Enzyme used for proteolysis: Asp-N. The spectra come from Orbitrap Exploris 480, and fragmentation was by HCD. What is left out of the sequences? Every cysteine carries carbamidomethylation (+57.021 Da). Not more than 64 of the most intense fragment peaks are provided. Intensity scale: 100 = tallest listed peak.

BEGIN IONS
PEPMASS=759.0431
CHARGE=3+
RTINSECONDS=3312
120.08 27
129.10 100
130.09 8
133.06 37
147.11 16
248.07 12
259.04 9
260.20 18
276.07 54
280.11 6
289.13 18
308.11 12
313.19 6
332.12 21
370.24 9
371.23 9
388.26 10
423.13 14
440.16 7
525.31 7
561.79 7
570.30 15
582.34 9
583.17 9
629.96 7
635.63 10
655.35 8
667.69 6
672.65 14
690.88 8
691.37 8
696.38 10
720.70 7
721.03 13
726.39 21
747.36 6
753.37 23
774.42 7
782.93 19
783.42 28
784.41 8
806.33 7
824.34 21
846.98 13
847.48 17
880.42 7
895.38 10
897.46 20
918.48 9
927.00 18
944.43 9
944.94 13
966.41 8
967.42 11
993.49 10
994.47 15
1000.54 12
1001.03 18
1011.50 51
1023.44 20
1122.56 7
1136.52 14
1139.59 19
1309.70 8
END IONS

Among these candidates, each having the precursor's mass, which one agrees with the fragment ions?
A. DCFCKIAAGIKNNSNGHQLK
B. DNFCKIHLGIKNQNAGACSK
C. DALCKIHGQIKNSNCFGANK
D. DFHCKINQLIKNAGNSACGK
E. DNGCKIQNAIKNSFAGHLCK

(A)

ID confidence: very high, 99%
Fragment ions: 129.10 -> y1-H2O, 276.07 -> b2, 1011.50 -> y9, 120.08 -> immonium F, 753.37 -> prec-NH3+++, 726.39 -> y14++, 824.34 -> b6, 897.46 -> y8, 1023.44 -> b9, 782.93 -> y15++, 1139.59 -> y10, 289.13 -> int. CK, 927.00 -> y17++, 260.20 -> y2, 1001.03 -> y18++ isotope, 847.48 -> y16++ isotope, 147.11 -> y1, 994.47 -> y9-NH3, 570.30 -> y10++, 1136.52 -> b10, 423.13 -> b3, 721.03 -> y19+++ isotope, 846.98 -> y16++, 944.94 -> b17++ isotope, 248.07 -> a2, 308.11 -> int. CF, 1000.54 -> y18++, 895.38 -> b7, 696.38 -> y6, 388.26 -> y3, 993.49 -> y9-H2O, 582.34 -> y5, 944.43 -> b17++, 918.48 -> y17-NH3++, 370.24 -> y3-H2O, 371.23 -> y3-NH3, 583.17 -> b4, 130.09 -> y1-NH3, 966.41 -> b8, 691.37 -> y13++ isotope, 655.35 -> y12++, 1309.70 -> y12, 690.88 -> y13++, 720.70 -> y19+++, 1122.56 -> y10-NH3, 561.79 -> y10-NH3++, 774.42 -> y15-NH3++, 525.31 -> y4, 806.33 -> b6-H2O, 313.19 -> int. IAAG, 280.11 -> int. CF-CO